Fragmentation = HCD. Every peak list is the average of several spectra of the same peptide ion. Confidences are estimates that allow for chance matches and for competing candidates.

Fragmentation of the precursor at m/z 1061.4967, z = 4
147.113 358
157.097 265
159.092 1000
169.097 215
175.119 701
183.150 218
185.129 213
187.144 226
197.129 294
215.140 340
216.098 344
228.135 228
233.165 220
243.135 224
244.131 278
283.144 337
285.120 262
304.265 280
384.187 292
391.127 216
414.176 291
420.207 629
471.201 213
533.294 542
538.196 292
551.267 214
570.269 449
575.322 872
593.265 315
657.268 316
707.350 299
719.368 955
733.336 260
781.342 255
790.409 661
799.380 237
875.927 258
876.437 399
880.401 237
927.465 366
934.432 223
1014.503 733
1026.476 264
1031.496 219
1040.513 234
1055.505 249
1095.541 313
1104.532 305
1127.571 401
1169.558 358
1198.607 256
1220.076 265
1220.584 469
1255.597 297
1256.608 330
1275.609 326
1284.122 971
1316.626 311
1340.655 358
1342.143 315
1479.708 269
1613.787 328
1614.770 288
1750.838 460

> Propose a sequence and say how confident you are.
1. GVSGTWYFGANM[Oxidation]EFIGATMQQTVHAEQSAISHAWLSGEK (99%)

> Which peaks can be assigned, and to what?
- 147.11: y1
- 420.21: y4
- 533.29: y5
- 719.37: y6
- 790.41: y7
- 927.47: y8
- 1014.50: y9
- 1127.57: y10
- 1198.61: y11
- 707.35: y13++
- 1613.79: y15
- 1750.84: y16
- 875.93: y16++
- 1169.56: y21++
- 1220.08: y22++
- 1255.60: y23++
- 1284.12: y24++
- 1340.66: y25++
- 157.10: b2
- 244.13: b3
- 1026.48: b10
- 1031.50: y19-NH3++
- 1095.54: y20-NH3++
- 1275.61: y24-NH3++
- 283.14: b4-H2O
- 384.19: b5-H2O
- 570.27: b6-H2O
- 733.34: b7-H2O
- 880.40: b8-H2O
- 1342.14: b25-H2O++
- 185.13: internal-AI
- 216.10: internal-QS
- 391.13: internal-NM[Oxidation]E
- 538.20: internal-NM[Oxidation]EF
- 159.09: imm. W
- 876.44: y16++ iso1
- 1220.58: y22++ iso1
- 1614.77: y15 iso1